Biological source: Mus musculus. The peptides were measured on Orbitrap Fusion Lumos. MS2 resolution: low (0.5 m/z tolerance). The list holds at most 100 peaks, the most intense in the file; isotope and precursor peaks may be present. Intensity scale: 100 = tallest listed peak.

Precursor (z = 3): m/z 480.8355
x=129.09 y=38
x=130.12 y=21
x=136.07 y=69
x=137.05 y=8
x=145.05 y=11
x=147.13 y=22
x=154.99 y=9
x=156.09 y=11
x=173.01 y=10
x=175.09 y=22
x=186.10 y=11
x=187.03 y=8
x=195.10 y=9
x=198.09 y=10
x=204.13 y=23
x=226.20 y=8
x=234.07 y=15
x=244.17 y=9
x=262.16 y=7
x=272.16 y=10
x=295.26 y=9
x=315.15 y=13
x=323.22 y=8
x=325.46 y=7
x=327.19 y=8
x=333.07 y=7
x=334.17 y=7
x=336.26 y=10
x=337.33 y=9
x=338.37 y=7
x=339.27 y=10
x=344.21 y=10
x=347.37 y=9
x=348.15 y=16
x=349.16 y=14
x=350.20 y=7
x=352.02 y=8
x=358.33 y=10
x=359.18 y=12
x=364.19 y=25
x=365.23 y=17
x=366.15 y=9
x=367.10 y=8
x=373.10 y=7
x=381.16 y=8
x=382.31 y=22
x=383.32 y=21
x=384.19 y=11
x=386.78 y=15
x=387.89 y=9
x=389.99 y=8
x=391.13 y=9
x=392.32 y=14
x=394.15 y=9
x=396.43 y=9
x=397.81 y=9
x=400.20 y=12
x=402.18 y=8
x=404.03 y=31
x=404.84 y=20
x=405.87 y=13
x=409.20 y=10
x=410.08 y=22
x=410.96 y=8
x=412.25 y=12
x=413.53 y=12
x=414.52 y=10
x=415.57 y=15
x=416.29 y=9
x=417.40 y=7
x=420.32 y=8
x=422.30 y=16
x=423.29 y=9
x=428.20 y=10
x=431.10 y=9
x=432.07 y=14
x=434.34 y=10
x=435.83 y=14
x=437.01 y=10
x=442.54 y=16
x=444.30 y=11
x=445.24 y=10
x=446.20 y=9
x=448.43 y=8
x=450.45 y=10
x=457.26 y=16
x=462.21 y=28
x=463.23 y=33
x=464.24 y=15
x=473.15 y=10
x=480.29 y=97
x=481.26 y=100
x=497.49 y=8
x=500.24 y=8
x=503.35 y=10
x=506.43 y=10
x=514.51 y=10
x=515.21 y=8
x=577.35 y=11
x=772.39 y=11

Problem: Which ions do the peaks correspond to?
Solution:
mz,ion
147.13,y1 +K
204.13,y2 +G
333.07,y3 +E
462.21,y4 +E
577.35,y5 +D
344.21,b4
473.15,b5 +E
129.09,y1-18
186.10,b2 or y2-18
448.43,p-98^3

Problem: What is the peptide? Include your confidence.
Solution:
1. KGSAEGS[Phospho]S[Phospho]DEEGK - 0.98